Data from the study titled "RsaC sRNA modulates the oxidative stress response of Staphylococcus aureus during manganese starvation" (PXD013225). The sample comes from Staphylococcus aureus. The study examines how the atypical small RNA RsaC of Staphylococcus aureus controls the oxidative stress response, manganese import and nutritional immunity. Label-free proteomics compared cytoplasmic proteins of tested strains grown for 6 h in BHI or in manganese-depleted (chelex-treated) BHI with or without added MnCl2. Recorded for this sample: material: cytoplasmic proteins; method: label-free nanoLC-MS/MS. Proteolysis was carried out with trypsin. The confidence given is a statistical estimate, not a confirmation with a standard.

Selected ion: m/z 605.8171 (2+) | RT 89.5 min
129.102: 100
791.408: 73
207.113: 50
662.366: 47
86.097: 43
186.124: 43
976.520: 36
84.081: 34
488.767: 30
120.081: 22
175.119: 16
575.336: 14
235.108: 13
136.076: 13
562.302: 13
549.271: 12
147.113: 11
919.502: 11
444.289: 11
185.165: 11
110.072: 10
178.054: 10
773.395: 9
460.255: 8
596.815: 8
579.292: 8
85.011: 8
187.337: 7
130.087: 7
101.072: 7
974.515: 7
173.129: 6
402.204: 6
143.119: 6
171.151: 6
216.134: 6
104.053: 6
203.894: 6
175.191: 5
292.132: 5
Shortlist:
1. SFGKESMGIVR (prob. 0.99)
Elemental formula: C52H87N15O16S; Matched intensity: 68%
Fragment assignments:
84.08 → immonium K-NH3
86.10 → immonium L/I
104.05 → immonium M
120.08 → immonium F
175.12 → y1
186.12 → internal-GK
207.11 → a2
235.11 → b2
292.13 → b3
444.29 → y4
460.26 → y8 2+
488.77 → y9 2+
549.27 → b5
562.30 → y10 2+
575.34 → y5
596.82 → p-H2O 2+
662.37 → y6
773.40 → y7-H2O
791.41 → y7
919.50 → y8
976.52 → y9